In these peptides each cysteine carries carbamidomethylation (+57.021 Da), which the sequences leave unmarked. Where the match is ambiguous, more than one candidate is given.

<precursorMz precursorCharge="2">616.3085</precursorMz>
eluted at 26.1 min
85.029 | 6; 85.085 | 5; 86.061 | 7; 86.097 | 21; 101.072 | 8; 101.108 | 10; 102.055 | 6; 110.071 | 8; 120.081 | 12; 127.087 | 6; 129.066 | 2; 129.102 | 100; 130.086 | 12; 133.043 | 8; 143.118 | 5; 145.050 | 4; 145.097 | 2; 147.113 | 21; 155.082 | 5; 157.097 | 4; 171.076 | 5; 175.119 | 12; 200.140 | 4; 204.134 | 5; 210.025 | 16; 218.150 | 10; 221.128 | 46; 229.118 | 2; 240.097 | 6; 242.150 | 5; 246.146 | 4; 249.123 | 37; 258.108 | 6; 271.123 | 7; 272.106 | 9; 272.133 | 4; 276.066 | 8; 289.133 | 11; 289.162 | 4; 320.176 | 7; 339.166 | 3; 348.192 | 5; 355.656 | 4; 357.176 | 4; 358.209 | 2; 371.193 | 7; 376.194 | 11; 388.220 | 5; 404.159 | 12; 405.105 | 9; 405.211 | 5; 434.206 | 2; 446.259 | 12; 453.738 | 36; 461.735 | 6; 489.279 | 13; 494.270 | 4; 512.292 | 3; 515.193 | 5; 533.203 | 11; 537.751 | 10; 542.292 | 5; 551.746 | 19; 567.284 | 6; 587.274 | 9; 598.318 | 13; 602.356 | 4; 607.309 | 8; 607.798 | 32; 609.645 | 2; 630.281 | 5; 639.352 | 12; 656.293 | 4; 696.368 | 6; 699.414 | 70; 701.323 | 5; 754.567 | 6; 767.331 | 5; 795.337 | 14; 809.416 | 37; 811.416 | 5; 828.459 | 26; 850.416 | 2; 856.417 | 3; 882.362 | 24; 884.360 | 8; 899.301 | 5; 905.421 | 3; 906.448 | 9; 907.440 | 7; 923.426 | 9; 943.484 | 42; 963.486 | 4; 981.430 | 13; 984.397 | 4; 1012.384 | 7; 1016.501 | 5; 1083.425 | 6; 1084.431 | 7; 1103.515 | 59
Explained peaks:
ion	m/z
y1	175.12
y2	289.16
y3	376.19
y4	489.28
y5	602.36
y6	699.41
y7	828.46
y8	943.48
y9	1103.52
b2	289.13
b3	404.16
b4	533.20
b7	856.42
y2-NH3	272.13
b2-H2O	271.12
b2-NH3	272.11
b4-H2O	515.19
a1	101.11
precursor-H2O^2	607.31
precursor-NH3^2	607.80
internal-CDE	405.11
Imm-L/I	86.10
Imm-E	102.06
Imm-C(cam)	133.04
Candidate peptides: {"KCDEPILSNR": "99%"}
Calculated mass: 1230.6027 Da
Error: -0.2 ppm
Intensity explained: 35%
Bond coverage: 9 of 9
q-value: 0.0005
From protein: Phosphatidylethanolamine-binding protein 1 (PEBP1, P30086)
Protein positions: 132-141
Protein's organism: Homo sapiens
Neutral mass: 1230.602 Da
Cleavage: one end was not made by the enzyme
Stretches of unproven order: none

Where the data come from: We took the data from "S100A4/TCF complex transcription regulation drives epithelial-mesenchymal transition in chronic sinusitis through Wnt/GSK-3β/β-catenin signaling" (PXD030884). Biological source: Homo sapiens. Sample conditions: material: nasal mucosa tissue; clinical group: chronic rhinosinusitis. Enzyme used for proteolysis: trypsin. Instrument: Q Exactive HF; fragmentation: HCD.